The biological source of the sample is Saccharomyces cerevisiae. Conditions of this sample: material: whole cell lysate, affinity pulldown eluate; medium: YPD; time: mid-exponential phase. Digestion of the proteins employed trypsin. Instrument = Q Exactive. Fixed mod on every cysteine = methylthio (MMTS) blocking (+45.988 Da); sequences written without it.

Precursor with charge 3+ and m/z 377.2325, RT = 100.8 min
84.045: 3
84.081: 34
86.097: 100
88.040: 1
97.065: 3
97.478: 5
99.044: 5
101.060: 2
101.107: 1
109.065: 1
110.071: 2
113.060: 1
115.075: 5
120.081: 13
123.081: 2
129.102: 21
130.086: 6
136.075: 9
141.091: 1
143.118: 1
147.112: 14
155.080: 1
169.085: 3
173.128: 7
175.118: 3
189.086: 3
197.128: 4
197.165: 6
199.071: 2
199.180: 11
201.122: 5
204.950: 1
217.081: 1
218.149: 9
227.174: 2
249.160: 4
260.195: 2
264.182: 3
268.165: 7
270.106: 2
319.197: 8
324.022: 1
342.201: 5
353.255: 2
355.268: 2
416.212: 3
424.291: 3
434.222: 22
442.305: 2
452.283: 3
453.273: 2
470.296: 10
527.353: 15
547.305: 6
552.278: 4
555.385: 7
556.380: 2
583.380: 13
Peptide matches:
  KILDLIDTAK, almost certain
Mods: none; Theoretical neutral mass: 1128.6754 Da; Share of listed intensity explained: 70%; Source protein: 6-phosphogluconolactonase-like protein 2 (SOL2, P37262); Position in protein: 141-150; Organism: Saccharomyces cerevisiae
Interpreted peaks:
* 147.112 = y1+
* 218.149 = y2+
* 319.197 = y3+
* 434.222 = y4+
* 547.305 = y5+
* 355.268 = b3+
* 470.296 = b4+
* 583.380 = b5+
* 129.102 = y1-H2O+
* 130.086 = y1-NH3+
* 201.122 = y2-NH3+
* 416.212 = y4-H2O+
* 452.283 = b4-H2O+
* 453.273 = b4-NH3+
* 101.107 = a1+
* 555.385 = a5+
* 189.086 = int. DT-CO
* 199.071 = int. DT-H2O
* 199.180 = int. IL-CO
* 217.081 = int. DT
* 227.174 = int. IL
* 342.201 = int. ILD
* 84.081 = Imm-K-NH3
* 86.097 = Imm-L/I
* 88.040 = Imm-D